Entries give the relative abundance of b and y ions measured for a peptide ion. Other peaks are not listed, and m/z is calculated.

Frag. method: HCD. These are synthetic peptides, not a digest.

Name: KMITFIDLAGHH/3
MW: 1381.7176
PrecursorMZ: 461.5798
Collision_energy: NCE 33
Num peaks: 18
156.077 999 y1
211.101 60 y4^2+
260.143 60 b2
267.643 100 y5^2+
293.136 160 y2
325.156 40 y6^2+
350.157 390 y3
373.227 210 b3
381.698 10 y7^2+
421.194 749 y4
474.274 190 b4
534.278 270 y5
621.343 639 b5
649.305 430 y6
734.427 60 b6
762.389 40 y7
849.454 220 b7
962.538 10 b8

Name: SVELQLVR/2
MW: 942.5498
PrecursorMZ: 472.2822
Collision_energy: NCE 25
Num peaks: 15
175.119 110 y1
187.108 529 b2
258.169 20 y4^2+
274.187 110 y2
314.711 10 y5^2+
316.150 200 b3
379.232 40 y6^2+
387.271 160 y3
428.766 30 y7^2+
429.234 40 b4
515.330 270 y4
557.293 10 b5
628.414 340 y5
670.377 10 b6
757.457 999 y6

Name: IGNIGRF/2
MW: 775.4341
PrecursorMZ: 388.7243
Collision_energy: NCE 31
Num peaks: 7
166.086 150 y1
171.113 110 b2
285.156 70 b3
379.209 210 y3
492.293 100 y4
606.336 210 y5
663.357 999 y6

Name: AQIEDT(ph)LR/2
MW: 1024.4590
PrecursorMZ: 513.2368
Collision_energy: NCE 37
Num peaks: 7
175.119 370 y1
200.103 999 b2
288.203 450 y2
313.187 40 b3
584.244 70 y4
713.287 100 y5
826.371 230 y6

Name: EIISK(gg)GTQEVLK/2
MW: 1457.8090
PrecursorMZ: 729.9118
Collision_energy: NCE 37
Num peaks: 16
147.113 280 y1
243.134 669 b2
260.197 300 y2
356.218 60 b3
359.265 150 y3
443.250 90 b4
488.308 130 y4
508.790 90 y8^2+
552.306 150 y9^2+
608.848 40 y10^2+
717.414 150 y6
774.436 999 y7
843.457 20 b7
1016.573 210 y8
1103.605 599 y9
1216.690 180 y10

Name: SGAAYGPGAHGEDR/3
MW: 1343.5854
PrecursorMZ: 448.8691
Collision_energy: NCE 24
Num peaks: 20
145.061 190 b2
175.119 30 y1
216.098 330 b3
287.135 140 b4
290.146 40 y2
307.138 20 y5^2+
371.167 10 y7^2+
419.694 290 y8^2+
448.204 889 y9^2+
450.198 40 b5
476.210 50 y4
529.736 999 y10^2+
565.255 609 y11^2+
600.773 210 y12^2+
613.269 60 y5
629.284 100 y13^2+
684.306 10 y6
741.327 20 y7
838.380 30 y8
895.402 30 y9

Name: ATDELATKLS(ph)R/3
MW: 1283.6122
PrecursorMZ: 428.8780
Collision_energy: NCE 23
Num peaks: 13
173.092 709 b2
175.119 80 y1
288.119 30 b3
378.194 110 y6^2+
434.736 120 y7^2+
455.201 40 y3
499.258 250 y8^2+
530.246 60 b5
556.771 999 y9^2+
583.296 50 y4
607.295 679 y10^2+
684.344 120 y5
755.381 140 y6

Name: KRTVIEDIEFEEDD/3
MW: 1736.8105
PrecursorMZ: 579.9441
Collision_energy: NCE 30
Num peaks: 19
134.045 969 y1
249.072 999 y2
285.203 20 b2
378.114 60 y3
421.740 210 b7^2+
478.282 140 b8^2+
485.319 60 b4
542.803 549 b9^2+
598.404 80 b5
616.338 480 b10^2+
680.859 519 b11^2+
727.446 130 b6
745.380 210 b12^2+
802.894 180 b13^2+
842.473 290 b7
955.557 140 b8
1084.600 310 b9
1231.668 70 b10
1360.711 40 b11

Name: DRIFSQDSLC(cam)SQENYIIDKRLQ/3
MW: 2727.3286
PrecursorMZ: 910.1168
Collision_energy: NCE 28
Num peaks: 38
147.076 689 y1
260.160 90 y2
272.135 90 b2
272.682 60 y4^2+
385.219 80 b3
386.737 100 y6^2+
416.262 230 y3
431.706 60 b7^2+
443.279 140 y7^2+
475.222 170 b8^2+
524.811 160 y8^2+
531.764 50 b9^2+
532.288 300 b4
544.357 999 y4
581.833 260 y9^2+
611.780 60 b10^2+
619.320 130 b5
646.354 80 y10^2+
659.383 450 y5
710.383 80 y11^2+
719.325 60 b12^2+
747.378 220 b6
753.899 180 y12^2+
772.468 939 y6
783.846 250 b13^2+
833.914 120 y13^2+
840.868 140 b14^2+
862.405 380 b7
885.552 649 y7
922.399 440 b15^2+
933.973 140 y15^2+
949.437 390 b8
1048.615 300 y8
1062.521 689 b9
1162.658 380 y9
1172.566 70 y19^2+
1222.552 290 b10
1291.700 200 y10

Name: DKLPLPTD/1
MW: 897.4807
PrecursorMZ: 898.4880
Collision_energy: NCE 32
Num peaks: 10
235.092 40 y2
244.129 80 b2
332.145 999 y3
357.213 130 b3
445.229 70 y4
454.266 110 b4
542.282 350 y5
567.350 300 b5
655.366 70 y6
765.451 20 b7

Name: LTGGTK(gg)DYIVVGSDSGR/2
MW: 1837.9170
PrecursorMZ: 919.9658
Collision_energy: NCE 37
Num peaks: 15
175.119 180 y1
215.139 70 b2
232.140 60 y2
319.172 829 y3
434.199 100 y4
521.231 140 y5
578.253 859 y6
677.321 779 y7
776.390 999 y8
889.474 549 y9
1052.537 619 y10
1167.564 649 y11
1409.702 140 y12
1510.750 30 y13
1624.792 60 y15